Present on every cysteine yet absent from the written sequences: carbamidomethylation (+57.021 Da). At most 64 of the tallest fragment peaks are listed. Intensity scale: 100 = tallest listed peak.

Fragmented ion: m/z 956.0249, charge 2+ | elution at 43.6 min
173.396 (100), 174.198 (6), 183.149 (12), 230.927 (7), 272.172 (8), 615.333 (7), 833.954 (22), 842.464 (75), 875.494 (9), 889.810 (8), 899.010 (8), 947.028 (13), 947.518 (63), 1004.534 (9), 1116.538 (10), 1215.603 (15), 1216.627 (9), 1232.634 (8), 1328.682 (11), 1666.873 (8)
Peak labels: y2+ +PR 272.172 | y7+ 875.494 | y8+ +E 1004.534 | y10+ +VE 1232.634 | y15++ 842.464 | y16++ +L 899.010 | y9-NH3+ 1116.538 | y10-NH3+ 1215.603 | y11-NH3+ 1328.682 | y15-NH3+ 1666.873 | y15-NH3++ 833.954 | parent-H2O++ 947.028 | parent-NH3++ 947.518
Proposed sequence: NLPIGAIVEEVANRYPR
Confidence in the match: 90%
Formula: C85H139N25O25
Error: -1.1 ppm
Share of listed intensity explained: 63%
Bond coverage: 6 of 16
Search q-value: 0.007
From protein: DNA-directed RNA polymerase subunit beta' (rpoC, A0A0D8FX28)
Protein positions: 684-700
Species: Ferrimicrobium acidiphilum
Measured neutral mass: 1910.035 Da
Stretches of unproven order: P3-I7, V8-E9, V11-Y15, P16-R17

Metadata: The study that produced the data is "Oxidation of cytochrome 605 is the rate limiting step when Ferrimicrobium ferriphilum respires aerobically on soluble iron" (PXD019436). The sample derives from Ferrimicrobium acidiphilum DSM 19497. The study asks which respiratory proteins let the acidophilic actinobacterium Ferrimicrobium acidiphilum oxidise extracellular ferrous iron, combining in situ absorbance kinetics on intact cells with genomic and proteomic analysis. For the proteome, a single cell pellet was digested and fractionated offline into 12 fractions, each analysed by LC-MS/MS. Sample details: run type: fraction series; strain: DSM 19497; material: cells; fraction: basic reverse phase fraction 03. The protease used was trypsin. Fragmentation by HCD; spectra measured on Orbitrap Fusion.